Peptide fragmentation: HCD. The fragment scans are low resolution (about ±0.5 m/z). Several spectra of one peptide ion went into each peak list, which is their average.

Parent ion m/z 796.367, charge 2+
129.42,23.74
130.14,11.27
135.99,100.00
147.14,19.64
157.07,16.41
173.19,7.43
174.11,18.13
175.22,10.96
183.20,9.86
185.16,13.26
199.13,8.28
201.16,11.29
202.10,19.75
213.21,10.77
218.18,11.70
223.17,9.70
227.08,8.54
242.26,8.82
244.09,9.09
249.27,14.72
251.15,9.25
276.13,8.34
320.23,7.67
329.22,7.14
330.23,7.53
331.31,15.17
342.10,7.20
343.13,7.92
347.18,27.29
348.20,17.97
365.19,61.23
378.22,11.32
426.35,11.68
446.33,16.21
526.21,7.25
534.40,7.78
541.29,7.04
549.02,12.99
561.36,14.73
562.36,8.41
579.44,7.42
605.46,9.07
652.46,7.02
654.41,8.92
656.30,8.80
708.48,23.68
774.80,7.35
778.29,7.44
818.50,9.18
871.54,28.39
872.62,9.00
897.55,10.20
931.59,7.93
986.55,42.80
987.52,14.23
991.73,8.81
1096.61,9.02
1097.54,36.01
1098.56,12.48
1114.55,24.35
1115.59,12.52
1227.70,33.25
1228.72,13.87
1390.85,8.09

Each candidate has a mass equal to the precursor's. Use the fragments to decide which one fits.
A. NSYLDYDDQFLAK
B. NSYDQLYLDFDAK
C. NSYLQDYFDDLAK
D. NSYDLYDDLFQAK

C - NSYLQDYFDDLAK. In terms of matched b and y ions, the counts are 10 for A, 8 for B, 13 for C and 8 for D.

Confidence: 99%
Fragment assignments: y1-NH3 130.14, imm(Y) 135.99, y1 147.14, a2 174.11, b2-NH3 185.16, y2-NH3 201.16, b2 202.10, y2 218.18, y3 331.31, b3-H2O 347.18, b3 365.19, y4 446.33, y9-H2O(2+) 549.02, y5 561.36, y10-H2O(2+) 605.46, y6 708.48, y7 871.54, y7+i 872.62, y8 986.55, y8+i 987.52, y9-H2O 1096.61, y9-NH3 1097.54, y9-NH3+i 1098.56, y9 1114.55, y9+i 1115.59, y10 1227.70, y10+i 1228.72, y11 1390.85